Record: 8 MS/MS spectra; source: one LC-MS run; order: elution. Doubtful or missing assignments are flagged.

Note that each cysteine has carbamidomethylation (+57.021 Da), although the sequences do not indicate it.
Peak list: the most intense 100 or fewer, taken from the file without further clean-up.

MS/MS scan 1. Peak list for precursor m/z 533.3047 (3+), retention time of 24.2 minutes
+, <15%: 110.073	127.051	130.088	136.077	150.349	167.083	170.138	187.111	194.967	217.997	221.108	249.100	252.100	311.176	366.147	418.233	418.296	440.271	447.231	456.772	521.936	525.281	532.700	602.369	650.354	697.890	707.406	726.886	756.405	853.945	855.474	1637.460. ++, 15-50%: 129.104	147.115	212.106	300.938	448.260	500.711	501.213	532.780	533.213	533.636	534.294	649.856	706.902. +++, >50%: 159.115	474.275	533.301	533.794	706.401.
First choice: unidentified

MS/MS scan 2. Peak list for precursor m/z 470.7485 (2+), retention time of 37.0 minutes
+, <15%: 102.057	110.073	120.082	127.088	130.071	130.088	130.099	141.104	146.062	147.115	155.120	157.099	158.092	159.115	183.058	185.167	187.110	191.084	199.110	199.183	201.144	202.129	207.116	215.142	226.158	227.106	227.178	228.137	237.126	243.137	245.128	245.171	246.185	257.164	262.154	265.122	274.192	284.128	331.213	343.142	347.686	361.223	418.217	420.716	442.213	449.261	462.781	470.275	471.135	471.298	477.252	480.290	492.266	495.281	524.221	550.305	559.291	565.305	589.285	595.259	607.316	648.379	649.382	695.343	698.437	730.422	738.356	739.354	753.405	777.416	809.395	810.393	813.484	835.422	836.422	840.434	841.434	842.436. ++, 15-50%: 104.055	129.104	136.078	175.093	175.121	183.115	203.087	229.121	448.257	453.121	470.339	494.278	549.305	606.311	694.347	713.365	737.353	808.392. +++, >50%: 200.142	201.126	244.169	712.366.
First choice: DLYTSVSR, probability 95%
Share of listed intensity explained: 35%; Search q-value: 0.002; Protein's organism: Carnobacterium maltaromaticum
Peak identities: [(175.12, "y1"), (262.15, "y2"), (361.22, "y3"), (448.26, "y4"), (549.31, "y5"), (712.37, "y6"), (229.12, "b2"), (158.09, "y1-NH3"), (245.13, "y2-NH3"), (347.69, "y6-H2O(2+)"), (201.13, "a2"), (136.08, "imm(Y)"), (202.13, "a2 13C"), (449.26, "y4 13C"), (550.31, "y5 13C"), (713.37, "y6 13C")]
Probable co-eluting peptide: MAMNSMVR (2+, m/z 470.22): b2 203.09, y2 274.19, y4 492.27, y5 606.31, y6 737.35, y7 808.39

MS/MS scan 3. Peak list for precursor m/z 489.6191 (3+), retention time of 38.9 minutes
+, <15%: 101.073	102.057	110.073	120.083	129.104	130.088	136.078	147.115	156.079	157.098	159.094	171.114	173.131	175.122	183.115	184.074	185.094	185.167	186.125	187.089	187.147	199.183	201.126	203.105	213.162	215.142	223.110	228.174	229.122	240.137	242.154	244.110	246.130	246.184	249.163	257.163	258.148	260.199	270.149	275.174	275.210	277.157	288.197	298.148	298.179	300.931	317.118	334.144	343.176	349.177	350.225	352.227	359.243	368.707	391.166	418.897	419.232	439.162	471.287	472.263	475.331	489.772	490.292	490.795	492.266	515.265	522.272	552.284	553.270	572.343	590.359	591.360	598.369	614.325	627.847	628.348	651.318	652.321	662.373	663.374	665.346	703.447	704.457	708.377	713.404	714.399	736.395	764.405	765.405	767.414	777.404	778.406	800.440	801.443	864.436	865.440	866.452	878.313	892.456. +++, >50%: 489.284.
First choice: no peptide assigned

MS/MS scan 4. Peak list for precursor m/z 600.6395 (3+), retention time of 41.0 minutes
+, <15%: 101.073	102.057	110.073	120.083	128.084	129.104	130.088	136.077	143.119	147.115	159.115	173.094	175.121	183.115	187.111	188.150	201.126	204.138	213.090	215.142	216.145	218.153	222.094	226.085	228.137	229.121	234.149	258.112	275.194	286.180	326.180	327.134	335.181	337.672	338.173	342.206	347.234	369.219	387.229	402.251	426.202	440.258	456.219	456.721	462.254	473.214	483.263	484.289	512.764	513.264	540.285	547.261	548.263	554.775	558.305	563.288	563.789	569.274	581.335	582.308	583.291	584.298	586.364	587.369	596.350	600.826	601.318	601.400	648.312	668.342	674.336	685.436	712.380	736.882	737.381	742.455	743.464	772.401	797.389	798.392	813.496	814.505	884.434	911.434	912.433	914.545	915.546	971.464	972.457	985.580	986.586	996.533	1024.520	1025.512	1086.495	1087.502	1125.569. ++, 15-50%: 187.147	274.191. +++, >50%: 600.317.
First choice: not identified

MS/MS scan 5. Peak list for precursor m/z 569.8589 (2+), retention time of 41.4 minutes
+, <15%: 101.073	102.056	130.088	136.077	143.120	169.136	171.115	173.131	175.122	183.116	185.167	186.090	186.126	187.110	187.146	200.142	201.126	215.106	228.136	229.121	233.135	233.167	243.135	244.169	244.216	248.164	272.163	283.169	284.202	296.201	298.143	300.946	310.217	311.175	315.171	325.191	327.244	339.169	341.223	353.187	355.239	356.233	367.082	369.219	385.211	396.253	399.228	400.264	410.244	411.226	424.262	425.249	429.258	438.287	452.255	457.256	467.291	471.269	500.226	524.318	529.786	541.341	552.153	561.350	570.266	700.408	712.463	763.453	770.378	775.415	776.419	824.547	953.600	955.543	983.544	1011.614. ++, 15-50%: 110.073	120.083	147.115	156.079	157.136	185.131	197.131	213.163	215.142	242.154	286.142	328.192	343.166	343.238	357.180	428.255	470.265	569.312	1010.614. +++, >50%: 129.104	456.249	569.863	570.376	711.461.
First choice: KGELPQIVVR, probability 75%
Peak identities: [(175.12, "y1"), (711.46, "y6"), (356.23, "y6(2+)"), (824.55, "y7"), (953.60, "y8"), (1010.61, "y9"), (186.13, "b2"), (315.17, "b3"), (428.26, "b4"), (298.14, "b3-NH3"), (410.24, "b4-H2O"), (411.23, "b4-NH3"), (424.26, "b8-H2O(2+)"), (400.26, "a4"), (561.35, "parent-NH3(2+)"), (569.86, "parent(2+)"), (101.07, "imm(Q)"), (102.06, "imm(E)"), (429.26, "b4 13C"), (712.46, "y6 13C"), (1011.61, "y9 13C")]

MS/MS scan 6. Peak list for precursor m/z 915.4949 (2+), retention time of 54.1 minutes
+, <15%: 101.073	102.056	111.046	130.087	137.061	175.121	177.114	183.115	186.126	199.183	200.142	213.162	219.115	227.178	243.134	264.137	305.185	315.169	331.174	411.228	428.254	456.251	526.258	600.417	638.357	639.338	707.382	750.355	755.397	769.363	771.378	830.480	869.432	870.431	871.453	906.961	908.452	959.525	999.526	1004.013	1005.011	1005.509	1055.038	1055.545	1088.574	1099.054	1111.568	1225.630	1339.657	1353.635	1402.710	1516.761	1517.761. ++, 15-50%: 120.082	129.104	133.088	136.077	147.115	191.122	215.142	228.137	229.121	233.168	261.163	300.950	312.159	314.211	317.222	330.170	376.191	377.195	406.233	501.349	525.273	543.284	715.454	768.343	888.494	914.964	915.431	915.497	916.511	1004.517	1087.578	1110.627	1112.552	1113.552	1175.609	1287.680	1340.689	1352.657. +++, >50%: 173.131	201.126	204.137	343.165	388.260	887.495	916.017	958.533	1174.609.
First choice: no confident match

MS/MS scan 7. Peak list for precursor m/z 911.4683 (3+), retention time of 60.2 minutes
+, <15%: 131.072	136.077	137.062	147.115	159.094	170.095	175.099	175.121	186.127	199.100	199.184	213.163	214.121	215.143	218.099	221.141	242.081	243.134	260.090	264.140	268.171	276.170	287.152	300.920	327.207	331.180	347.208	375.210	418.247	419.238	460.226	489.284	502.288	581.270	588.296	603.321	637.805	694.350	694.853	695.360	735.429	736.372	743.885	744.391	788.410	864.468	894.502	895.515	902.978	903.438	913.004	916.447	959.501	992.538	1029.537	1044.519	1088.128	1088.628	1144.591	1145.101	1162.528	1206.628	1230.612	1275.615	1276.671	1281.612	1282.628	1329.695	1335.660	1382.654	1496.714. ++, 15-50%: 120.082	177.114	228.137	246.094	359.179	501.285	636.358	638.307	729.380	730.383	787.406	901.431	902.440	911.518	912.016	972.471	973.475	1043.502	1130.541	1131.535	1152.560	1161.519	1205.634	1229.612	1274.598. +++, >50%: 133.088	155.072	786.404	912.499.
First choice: none found

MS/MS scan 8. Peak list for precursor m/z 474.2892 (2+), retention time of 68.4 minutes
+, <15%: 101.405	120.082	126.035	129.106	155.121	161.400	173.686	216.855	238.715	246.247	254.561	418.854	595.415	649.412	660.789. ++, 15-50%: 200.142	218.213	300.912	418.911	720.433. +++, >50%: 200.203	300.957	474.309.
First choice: no reliable match

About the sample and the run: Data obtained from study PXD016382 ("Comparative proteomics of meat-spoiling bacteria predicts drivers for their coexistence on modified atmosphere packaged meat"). The sample: material: bacterial cells; medium: meat simulation medium; time: exponential growth phase. Protease used: trypsin. MS instrument: Q Exactive HF-X | fragmentation: HCD.